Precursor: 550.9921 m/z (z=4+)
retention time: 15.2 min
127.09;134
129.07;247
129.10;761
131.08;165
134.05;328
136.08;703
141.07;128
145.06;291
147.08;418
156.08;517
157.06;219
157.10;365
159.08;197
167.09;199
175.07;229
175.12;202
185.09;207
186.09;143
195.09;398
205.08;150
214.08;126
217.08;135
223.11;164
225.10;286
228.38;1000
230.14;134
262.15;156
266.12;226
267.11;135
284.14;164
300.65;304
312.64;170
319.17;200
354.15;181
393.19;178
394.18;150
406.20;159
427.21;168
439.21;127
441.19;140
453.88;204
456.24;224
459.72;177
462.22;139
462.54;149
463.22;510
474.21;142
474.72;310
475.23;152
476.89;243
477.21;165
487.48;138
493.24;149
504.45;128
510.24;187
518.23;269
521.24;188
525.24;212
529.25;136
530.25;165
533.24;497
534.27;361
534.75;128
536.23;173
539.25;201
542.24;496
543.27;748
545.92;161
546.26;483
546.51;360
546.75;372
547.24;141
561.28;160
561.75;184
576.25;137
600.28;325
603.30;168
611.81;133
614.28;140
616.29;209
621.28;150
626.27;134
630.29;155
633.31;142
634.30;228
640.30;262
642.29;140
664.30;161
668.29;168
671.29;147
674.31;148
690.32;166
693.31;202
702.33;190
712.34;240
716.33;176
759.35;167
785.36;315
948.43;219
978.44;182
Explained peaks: Y immonium at 136.08, y5 at 463.22, y6 at 600.28, y8 at 785.36, y9++ at 474.72, y6++ at 300.65, y9 at 948.43, b7-H2O at 693.31, y1 at 175.12, y3 at 319.17, a2 at 159.08, y8++ at 393.19, b6++ at 312.64, y5-H2O++ at 223.11, y4 at 406.20, y2 at 262.15, b4-H2O at 462.22
First choice: GERHGSSSGSSSHYGQHGSGSR (fairly high, 90%)
PTMs: none; Elemental formula: C85H129N35O35; Share of listed intensity explained: 19%; Protein's organism: Homo sapiens

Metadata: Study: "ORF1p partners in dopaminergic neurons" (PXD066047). Species listed for the study: Homo sapiens and Mus musculus. The sample: material: differentiated dopaminergic neurons. Protease used: trypsin. Which instrument and fragmentation? Orbitrap Exploris 480 and HCD.